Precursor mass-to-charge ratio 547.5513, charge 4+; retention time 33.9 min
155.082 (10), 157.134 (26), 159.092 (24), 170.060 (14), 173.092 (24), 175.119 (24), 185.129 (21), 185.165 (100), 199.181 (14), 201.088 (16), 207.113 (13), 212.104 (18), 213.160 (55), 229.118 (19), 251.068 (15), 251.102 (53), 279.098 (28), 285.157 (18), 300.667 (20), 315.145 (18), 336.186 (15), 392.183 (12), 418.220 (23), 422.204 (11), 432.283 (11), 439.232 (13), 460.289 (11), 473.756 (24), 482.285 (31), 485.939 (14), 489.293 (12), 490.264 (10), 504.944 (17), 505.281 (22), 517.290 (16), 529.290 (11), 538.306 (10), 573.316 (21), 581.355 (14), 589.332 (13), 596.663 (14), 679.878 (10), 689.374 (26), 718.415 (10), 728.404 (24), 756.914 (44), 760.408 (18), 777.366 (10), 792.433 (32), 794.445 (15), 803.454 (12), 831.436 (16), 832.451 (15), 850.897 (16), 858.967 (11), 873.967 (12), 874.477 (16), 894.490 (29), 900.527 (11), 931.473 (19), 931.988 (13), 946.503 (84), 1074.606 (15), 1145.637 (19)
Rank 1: VLIDYAGPNVAKPMHVGHLR - 99%
Modifications: none; Formula: C99H159N29O25S; Error: -1.0 ppm; Bond coverage: 14 of 19; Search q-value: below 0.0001; Organism: Caulobacter vibrioides; Neutral mass: 2186.176 Da; Stretches of unproven order: V1-L2, N9-V10, P13-M14, G17-L19
Peak labels:
155.082 10 internal-GP
157.134 26 ?
159.092 24 ?
170.060 14 ?
173.092 24 ?
175.119 24 y1+
185.129 21 ?
185.165 100 a2+
199.181 14 ?
201.088 16 ?
207.113 13 ?
212.104 18 internal-PN
213.160 55 b2+
229.118 19 internal-ID
251.068 15 ?
251.102 53 internal-DY-CO
279.098 28 internal-DY
285.157 18 internal-NVA
300.667 20 ?
315.145 18 ?
336.186 15 ?
392.183 12 internal-IDY
418.220 23 ?
422.204 11 ?
432.283 11 ?
439.232 13 ?
460.289 11 ?
473.756 24 y8++
482.285 31 y4+
485.939 14 y13+++
489.293 12 ?
490.264 10 ?
504.944 17 y14+++
505.281 22 y14+++ M+1
517.290 16 ?
529.290 11 y9-NH3++
538.306 10 ?
573.316 21 y10++
581.355 14 y5+
589.332 13 ?
596.663 14 ?
679.878 10 y12++
689.374 26 ?
718.415 10 y6+
728.404 24 y13++
756.914 44 y14++
760.408 18 ?
777.366 10 ?
792.433 32 y15++
794.445 15 ?
803.454 12 ?
831.436 16 ?
832.451 15 ?
850.897 16 ?
858.967 11 ?
873.967 12 y16++
874.477 16 y16++ M+1
894.490 29 ?
900.527 11 ?
931.473 19 y17++
931.988 13 ?
946.503 84 y8+
1074.606 15 y9+
1145.637 19 y10+

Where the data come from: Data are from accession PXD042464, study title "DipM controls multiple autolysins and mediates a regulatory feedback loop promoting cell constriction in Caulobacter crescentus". Sample origin: Caulobacter vibrioides. Recorded for this sample: strain: NA1000 derivative; material: cells; extract: anti-FLAG co-immunoprecipitation after formaldehyde crosslinking. The peptides result from digestion with trypsin. Setup: Q Exactive Plus, HCD.